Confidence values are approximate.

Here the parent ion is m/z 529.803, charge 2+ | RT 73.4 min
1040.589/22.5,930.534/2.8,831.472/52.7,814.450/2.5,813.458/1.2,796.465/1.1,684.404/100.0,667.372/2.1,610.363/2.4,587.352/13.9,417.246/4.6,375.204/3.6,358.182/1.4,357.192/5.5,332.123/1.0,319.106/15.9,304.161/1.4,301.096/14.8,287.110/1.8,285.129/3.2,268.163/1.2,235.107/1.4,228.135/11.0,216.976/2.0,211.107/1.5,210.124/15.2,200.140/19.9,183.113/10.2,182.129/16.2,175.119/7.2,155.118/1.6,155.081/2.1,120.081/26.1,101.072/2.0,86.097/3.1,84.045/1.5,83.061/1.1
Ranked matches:
1) QVFPGLLER | 0.99
Share of listed intensity explained: 74%
Backbone bonds with an ion: 7 of 8
Protein match: Ataxin-10 (ATXN10, Q9UBB4)
Species: Homo sapiens
Residues whose order the peaks leave open: G5-L6
Matched peaks: 684.404 is y6, 831.472 is y7, 120.081 is immonium F, 200.140 is a2, 210.124 is b2-18, 587.352 is y5, 228.135 is b2, 175.119 is y1, 357.192 is b3-18, 417.246 is y3, 375.204 is b3, 86.097 is immonium L/I, 930.534 is y8, 814.450 is y7-17, 667.372 is y6-17, 155.081 is internal PG, 101.072 is a1, 211.107 is b2-17, 84.045 is immonium E-18, 304.161 is y2, 813.458 is y7-18

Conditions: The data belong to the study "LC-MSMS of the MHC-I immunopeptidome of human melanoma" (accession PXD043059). The sample under study is from Homo sapiens. The sample: extract: MHC class I immunoprecipitated peptides. Protease digestion: not performed. Data were collected on orbitrap.